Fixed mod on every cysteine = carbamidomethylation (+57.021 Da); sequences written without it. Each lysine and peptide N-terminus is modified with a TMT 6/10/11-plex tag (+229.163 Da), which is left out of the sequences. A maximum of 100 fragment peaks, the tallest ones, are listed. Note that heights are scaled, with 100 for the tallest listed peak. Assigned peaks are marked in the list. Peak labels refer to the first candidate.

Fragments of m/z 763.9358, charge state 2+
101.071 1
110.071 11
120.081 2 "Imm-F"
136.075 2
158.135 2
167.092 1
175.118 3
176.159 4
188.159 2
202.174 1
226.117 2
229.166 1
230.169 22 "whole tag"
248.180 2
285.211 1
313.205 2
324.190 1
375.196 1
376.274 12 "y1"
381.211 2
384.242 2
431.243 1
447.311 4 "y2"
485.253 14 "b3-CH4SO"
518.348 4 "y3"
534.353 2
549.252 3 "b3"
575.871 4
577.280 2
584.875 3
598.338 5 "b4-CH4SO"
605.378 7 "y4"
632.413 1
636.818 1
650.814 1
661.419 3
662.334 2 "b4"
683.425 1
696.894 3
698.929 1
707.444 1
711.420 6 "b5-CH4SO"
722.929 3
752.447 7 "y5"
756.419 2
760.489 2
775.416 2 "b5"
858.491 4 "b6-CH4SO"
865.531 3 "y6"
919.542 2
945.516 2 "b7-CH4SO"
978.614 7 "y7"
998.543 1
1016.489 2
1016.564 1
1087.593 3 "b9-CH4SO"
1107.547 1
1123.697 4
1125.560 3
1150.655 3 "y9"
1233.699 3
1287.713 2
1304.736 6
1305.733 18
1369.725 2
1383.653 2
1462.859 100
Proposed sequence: M[Oxidation]GDLLFSAAK (0.99)
Mods: oxidation on M1
Molecular formula: C63[13C]8H117N13[15N]2O19S
Calculated monoisotopic mass: 1525.8580 Da
Error: -0.6 ppm
Matched intensity: 34%
Backbone bonds with an ion: 8 of 9
Source protein: Eukaryotic translation initiation factor 3 subunit I (v1g239264, A7RM20)
Residues: 21-30
Organism: Nematostella vectensis

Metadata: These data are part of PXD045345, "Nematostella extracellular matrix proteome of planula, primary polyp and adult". In terms of species, the sample is from Nematostella vectensis. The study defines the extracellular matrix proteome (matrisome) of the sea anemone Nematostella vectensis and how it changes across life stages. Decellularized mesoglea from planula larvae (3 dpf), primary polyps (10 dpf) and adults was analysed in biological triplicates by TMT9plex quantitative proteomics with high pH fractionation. Conditions of this sample: material: decellularized mesoglea (extracellular matrix). Enzyme: trypsin. The peptides were measured on Q Exactive.